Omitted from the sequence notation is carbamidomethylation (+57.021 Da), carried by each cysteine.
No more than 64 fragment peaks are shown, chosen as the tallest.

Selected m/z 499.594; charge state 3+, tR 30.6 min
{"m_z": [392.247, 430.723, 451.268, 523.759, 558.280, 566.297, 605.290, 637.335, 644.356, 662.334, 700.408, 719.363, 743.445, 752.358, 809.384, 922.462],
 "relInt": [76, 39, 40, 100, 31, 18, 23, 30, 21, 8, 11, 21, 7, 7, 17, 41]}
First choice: RRFDLGDADYLR
How sure: 99%
Other contenders: none
Elemental formula: C65H101N21O20 | Matched intensity: 71% | Cleavages seen: 7 of 11 | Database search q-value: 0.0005 | Measured neutral mass: 1495.760 Da
Peak identities: 430.723 -> b7++, 451.268 -> y3, 523.759 -> b9++, 558.280 -> b4-NH3, 566.297 -> y4, 605.290 -> b10++, 637.335 -> y5, 752.358 -> y6, 809.384 -> y7, 922.462 -> y8

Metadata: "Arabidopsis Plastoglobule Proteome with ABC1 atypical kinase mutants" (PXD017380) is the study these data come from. Sample source (organism): Arabidopsis thaliana. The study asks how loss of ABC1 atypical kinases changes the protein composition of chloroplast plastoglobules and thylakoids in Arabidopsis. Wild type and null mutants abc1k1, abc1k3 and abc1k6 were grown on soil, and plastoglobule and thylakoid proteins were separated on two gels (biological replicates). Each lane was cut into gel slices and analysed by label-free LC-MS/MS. The sample: strain: Col-0; time: 2.5 weeks growth; medium: soil, 16 hour photoperiod. The protein sample was treated with trypsin for digestion. Spectrometer: Q Exactive.